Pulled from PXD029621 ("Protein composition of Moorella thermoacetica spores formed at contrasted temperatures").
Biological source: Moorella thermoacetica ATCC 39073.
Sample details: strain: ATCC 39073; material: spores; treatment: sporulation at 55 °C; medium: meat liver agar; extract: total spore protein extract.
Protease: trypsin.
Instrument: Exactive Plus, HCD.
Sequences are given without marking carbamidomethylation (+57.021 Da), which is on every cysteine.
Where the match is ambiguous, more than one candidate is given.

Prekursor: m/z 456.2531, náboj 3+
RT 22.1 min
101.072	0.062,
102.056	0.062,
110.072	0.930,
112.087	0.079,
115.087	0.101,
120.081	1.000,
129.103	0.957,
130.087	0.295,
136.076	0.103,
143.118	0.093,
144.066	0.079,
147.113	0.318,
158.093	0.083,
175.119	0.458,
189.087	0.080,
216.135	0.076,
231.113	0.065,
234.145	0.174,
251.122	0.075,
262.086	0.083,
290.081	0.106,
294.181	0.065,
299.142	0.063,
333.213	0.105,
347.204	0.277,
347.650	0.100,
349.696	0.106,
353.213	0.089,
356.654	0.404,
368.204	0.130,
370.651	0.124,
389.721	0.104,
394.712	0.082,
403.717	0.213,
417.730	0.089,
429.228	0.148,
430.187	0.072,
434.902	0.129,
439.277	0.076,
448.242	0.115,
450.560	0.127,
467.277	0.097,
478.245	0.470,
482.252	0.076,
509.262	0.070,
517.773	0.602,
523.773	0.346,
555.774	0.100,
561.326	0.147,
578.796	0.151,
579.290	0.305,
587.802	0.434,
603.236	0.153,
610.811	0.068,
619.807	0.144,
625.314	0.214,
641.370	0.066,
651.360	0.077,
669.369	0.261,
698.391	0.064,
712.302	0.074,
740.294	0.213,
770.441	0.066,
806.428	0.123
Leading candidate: RPNVTTHIDVSK
Probability: 99%
Next best: none in contention
Mods: none
Share of listed intensity explained: 42%
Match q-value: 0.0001
Taxon: Moorella thermoacetica
Neutral mass: 1365.737 Da
Residues whose order the peaks leave open: R1-N3
Matched peaks:
- y1, 147.113
- y2, 234.145
- y3, 333.213
- y4, 448.242
- y5, 561.326
- y6, 698.391
- y6(2+), 349.696
- b3, 368.204
- b4, 467.277
- b6, 669.369
- b7, 806.428
- b7(2+), 403.717
- b9(2+), 517.773
- y1-H2O, 129.103
- y1-NH3, 130.087
- y2-H2O, 216.135
- b6-H2O, 651.360
- b7-H2O(2+), 394.712
- b9-NH3(2+), 509.262
- a4, 439.277
- a6, 641.370
- imm H, 110.072
- imm R-NH3, 112.087
Further peaks fit a co-eluting peptide: DTDRDHFMTAR, 3+, precursor 455.54. Ions: y1 175.119, y3 347.204, y4 478.245, b5 603.236, y5 625.314, b6 740.294